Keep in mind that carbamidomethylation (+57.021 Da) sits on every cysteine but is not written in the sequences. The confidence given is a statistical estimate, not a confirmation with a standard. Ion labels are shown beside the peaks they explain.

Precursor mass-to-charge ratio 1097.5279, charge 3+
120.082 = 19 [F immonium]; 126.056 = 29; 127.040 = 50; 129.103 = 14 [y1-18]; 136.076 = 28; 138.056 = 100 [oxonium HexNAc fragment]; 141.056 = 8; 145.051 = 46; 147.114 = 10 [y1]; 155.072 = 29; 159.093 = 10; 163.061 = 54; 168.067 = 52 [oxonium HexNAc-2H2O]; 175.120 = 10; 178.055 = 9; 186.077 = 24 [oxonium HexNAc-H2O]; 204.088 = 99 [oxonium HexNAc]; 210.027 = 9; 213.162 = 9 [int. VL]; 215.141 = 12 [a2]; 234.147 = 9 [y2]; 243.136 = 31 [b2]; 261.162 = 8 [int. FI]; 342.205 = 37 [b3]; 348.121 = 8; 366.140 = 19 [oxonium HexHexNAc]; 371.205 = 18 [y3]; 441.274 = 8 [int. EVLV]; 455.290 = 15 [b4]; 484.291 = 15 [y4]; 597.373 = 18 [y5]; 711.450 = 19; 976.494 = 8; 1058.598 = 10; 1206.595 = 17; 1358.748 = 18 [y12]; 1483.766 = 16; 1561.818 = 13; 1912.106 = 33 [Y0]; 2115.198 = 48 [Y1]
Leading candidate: IEVLVSN[Glycan:HexNAc2Hex6]ATQFIILHSK
Assignment confidence: 90%
Mods: an N-glycan of composition HexNAc2Hex6 on N7
Chemical formula: C140H232N24O65
Precursor mass error: +1.0 ppm
Backbone bonds with an ion: 9 of 16
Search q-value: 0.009
Source protein: Endoplasmic reticulum aminopeptidase 2 (ERAP2, Q6P179)
Position in protein: 97-113
Protein's organism: Homo sapiens

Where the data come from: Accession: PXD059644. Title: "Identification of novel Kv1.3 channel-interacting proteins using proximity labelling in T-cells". Organism: Homo sapiens. The sample: strain: Jurkat clone E6-1; material: cells; medium: RPMI-1640 with 10% FBS. The digest was prepared with trypsin. The instrument used was Q Exactive. Peaks come from MaxQuant's processed lists, in which most multiply charged fragments are given as 1+.